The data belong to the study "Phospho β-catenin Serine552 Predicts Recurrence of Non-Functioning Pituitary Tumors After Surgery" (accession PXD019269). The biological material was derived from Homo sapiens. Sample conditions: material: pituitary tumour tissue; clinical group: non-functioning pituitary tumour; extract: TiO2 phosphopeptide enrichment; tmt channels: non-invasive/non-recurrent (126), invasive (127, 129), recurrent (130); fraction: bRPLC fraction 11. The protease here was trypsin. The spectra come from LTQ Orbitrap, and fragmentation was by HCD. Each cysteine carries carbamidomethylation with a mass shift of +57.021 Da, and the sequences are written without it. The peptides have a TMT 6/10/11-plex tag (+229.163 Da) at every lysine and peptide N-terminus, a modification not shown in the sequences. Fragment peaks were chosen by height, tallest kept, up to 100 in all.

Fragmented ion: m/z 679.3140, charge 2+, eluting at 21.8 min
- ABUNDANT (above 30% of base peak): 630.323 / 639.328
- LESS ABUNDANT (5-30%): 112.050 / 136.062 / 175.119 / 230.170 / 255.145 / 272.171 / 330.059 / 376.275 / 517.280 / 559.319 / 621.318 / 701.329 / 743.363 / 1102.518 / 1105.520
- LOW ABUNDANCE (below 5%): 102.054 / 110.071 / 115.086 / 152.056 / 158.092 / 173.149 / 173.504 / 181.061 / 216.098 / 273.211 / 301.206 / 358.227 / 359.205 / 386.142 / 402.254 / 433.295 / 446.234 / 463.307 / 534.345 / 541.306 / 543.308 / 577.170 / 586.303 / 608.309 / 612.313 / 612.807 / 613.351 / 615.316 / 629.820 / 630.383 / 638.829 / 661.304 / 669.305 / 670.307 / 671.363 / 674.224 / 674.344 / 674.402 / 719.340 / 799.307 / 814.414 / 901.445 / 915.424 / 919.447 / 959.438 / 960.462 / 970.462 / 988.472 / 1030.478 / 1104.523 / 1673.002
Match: ATDS(+79.97)DLSSPR (confident, 99%)
Chemical formula: C49[13C]4H90N14[15N]O24P
Error: +0.7 ppm
Taxon: Homo sapiens
Precursor neutral mass: 1356.613 Da
Residues the ladder does not order: none
Annotated peaks:
y1 175.119
y2 272.171
y3 359.205
y4 446.234
y5 559.319
y6 674.344
b1 301.206
b2 402.254
b3 517.280
b5 799.307
y1-NH3 158.092
y2-NH3 255.145
y5-H2O 541.306
y7-H3PO4 743.363
y9-H3PO4 959.438
b4-H3PO4 586.303
b5-H3PO4 701.329
b6-H3PO4 814.414
b7-H3PO4 901.445
b8-H3PO4 988.472
a1 273.211
precursor-H3PO4(2+) 630.323
precursor-H2O(2+) 670.307
cleaved tag 230.170